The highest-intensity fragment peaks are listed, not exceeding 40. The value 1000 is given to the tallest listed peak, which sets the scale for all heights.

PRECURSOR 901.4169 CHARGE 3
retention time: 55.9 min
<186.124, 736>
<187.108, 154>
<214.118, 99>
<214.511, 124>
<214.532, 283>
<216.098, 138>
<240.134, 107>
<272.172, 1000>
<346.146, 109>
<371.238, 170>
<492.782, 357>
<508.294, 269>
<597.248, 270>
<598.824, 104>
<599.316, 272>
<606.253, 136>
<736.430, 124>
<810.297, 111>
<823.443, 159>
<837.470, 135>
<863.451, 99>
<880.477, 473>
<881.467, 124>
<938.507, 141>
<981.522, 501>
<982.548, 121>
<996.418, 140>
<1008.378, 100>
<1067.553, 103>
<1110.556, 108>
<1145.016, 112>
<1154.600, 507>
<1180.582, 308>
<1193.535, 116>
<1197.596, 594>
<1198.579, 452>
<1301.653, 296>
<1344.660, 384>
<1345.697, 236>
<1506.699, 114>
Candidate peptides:
- SVGKC(+57.02)DDSFNTFFSETGSGK(+43.01)HVPR (fairly high, 90%)
Modified residues: carbamidomethylation on C5 and carbamylation on K20
Cleavages seen: 13 of 23
Protein: Tubulin alpha chain (DPMN_058801, A0A9D4C2S2)
Precursor neutral mass: 2701.229 Da
Residues whose order the peaks leave open: S1-V2, G3-F9, N10-T11, G19-K20, P23-R24
Annotation: {"y2": 272.172, "y3": 371.238, "y3 2+": 186.124, "y4": 508.294, "y6": 736.430, "y7": 823.443, "y8": 880.477, "y9": 981.522, "y10": 1110.556, "y11": 1197.596, "y12": 1344.660, "b2": 187.108, "b9": 996.418, "b11 2+": 606.253, "y8-NH3": 863.451, "y11-NH3": 1180.582, "b11-H2O 2+": 597.248, "internal-NT": 216.098}

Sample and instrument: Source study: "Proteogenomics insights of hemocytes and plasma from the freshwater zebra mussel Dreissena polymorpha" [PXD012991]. Organism: Dreissena polymorpha. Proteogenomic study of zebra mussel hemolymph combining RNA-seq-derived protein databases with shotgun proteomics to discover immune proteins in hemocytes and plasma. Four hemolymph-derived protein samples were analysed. The digestion used trypsin. The data come from Q Exactive.